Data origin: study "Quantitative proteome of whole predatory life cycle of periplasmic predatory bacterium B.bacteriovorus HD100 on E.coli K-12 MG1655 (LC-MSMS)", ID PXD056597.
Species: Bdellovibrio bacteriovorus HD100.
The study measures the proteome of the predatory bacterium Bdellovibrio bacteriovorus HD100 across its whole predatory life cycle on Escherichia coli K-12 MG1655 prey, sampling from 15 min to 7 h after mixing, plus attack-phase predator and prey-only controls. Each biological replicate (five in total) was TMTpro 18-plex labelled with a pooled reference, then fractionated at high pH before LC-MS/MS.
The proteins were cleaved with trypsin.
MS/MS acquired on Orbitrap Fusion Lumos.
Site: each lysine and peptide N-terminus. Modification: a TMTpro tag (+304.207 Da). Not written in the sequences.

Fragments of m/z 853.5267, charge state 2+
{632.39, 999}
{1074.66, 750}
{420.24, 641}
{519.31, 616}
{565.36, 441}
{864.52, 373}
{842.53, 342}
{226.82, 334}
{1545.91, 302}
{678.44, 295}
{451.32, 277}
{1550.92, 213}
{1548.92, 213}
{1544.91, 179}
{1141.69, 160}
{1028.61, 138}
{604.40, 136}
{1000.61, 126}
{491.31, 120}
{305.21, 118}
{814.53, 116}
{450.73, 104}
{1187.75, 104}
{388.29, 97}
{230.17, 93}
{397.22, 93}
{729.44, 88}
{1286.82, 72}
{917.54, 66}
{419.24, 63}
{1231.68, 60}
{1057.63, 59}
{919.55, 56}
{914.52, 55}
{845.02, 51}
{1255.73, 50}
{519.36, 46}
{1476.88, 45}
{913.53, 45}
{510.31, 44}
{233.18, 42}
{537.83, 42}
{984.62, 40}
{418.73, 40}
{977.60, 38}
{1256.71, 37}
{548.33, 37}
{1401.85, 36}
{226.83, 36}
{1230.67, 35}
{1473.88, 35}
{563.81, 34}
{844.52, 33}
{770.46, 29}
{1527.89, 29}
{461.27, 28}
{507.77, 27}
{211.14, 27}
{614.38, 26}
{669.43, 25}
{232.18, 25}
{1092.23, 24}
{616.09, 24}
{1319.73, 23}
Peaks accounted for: 211.14 -> internal LP, 305.21 -> intact tag, 397.22 -> internal PLW, 420.24 -> b1, 451.32 -> y1, 491.31 -> a2, 510.31 -> internal LPLW, 519.31 -> b2, 537.83 -> y6(2+), 548.33 -> y2-NH3, 565.36 -> y2, 604.40 -> a3, 614.38 -> b3-H2O, 632.39 -> b3, 678.44 -> y3, 729.44 -> b4, 814.53 -> a5, 842.53 -> b5, 844.52 -> precursor-H2O(2+), 845.02 -> precursor-NH3(2+), 864.52 -> y4, 977.60 -> y5, 1000.61 -> a6, 1028.61 -> b6, 1057.63 -> y6-NH3, 1074.66 -> y6, 1141.69 -> b7, 1187.75 -> y7, 1255.73 -> b8, 1286.82 -> y8
Possible identities: {"DVLPLWLNK": 0.99}
Elemental formula: C69[13C]14H134N14[15N]4O19 | Calculated monoisotopic mass: 1705.0424 Da | Matched intensity: 72% | Source protein: Mannose-6-phosphate isomerase (manA, Q6MJ64) | Organism: Bdellovibrio bacteriovorus